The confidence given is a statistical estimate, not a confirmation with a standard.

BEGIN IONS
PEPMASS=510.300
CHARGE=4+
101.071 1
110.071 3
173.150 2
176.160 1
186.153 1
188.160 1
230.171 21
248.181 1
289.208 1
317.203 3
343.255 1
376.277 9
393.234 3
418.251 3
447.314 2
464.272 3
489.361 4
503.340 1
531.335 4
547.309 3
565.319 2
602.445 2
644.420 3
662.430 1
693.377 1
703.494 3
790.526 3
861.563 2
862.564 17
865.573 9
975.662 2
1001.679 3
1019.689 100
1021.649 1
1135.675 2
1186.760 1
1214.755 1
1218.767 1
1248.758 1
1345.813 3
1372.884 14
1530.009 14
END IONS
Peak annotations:
101.07  imm. Q
230.17  intact tag
376.28  y1
393.23  b1
447.31  y2
464.27  b2
547.31  b3-H2O
565.32  b3
693.38  b4
1135.68  y6
1248.76  y7
1345.81  y8
Peptide candidates:
- [TMT6plex]-YATQPLDK[TMT6plex]TDAK[TMT6plex] - 0.90
PTMs: a TMT 6/10/11-plex tag on the N-terminus, a TMT 6/10/11-plex tag on K8 and a TMT 6/10/11-plex tag on K12 | Calculated monoisotopic mass: 2037.1715 Da | Bond coverage: 8 of 11 | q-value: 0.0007 | From protein: Transcription factor 20 (TCF20, Q9UGU0) | Residues the ladder does not order: D7-D10

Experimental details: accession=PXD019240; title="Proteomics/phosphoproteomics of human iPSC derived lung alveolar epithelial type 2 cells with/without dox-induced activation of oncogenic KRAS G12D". The sample originates from Homo sapiens. Sample details: strain: iPSC line with NKX2-1 GFP and SFTPC tdTomato reporters; material: iPSC-derived alveolar epithelial type 2 cells; genotype: doxycycline-inducible KRAS G12D in AAVS1; extract: whole proteome; tmt mix: doxycycline vs vehicle. Cleavage enzyme: trypsin. Run on Q Exactive HF-X. Fragments with a clear isotope pattern were recalculated as singly charged ions.